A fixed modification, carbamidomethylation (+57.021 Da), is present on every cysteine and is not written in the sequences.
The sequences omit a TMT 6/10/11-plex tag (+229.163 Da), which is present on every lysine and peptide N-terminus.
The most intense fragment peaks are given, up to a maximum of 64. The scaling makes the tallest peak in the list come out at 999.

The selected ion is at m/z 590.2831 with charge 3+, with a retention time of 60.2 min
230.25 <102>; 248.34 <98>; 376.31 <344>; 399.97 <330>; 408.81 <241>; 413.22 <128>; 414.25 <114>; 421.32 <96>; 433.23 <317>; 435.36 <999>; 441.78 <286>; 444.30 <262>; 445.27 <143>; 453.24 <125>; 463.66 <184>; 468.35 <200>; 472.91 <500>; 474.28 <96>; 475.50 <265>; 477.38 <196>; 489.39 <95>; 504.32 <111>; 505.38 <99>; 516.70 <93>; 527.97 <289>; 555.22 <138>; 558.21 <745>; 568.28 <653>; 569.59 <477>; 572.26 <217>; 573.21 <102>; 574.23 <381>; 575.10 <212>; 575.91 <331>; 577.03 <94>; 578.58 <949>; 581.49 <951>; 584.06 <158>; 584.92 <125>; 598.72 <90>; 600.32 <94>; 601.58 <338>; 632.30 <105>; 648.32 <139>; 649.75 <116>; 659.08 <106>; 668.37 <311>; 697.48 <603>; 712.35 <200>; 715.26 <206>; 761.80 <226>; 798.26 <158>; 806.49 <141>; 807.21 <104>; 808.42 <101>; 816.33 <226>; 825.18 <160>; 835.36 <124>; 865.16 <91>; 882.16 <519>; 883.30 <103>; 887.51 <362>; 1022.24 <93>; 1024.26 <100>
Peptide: ALWDTAGQEDYDR - high
Calculated monoisotopic mass: 1767.8267 Da
Neutral mass: 1767.827 Da
Cleavage: one end was not made by the enzyme
Order taken from the database: A1-W3, Y11-R13
What each peak is: 568.28 (y4), 697.48 (y5), 882.16 (y7), 472.91 (b7²⁺), 887.51 (b6), 601.58 (b9²⁺), 527.97 (y9²⁺ or b8-H2O²⁺), 441.78 (y7²⁺), 444.30 (b6²⁺), 816.33 (b5), 715.26 (b4), 477.38 (y8²⁺), 825.18 (y6), 413.22 (y6²⁺), 453.24 (y3), 659.08 (b10²⁺), 883.30 (y7 iso1), 600.32 (b3)

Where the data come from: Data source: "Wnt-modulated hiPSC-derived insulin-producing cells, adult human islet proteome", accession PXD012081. Sample origin: Homo sapiens. The proteins were cleaved with trypsin. Acquisition details: instrument Orbitrap Fusion, fragmentation CID. Low-resolution MS/MS; allow 0.5 m/z on fragment masses.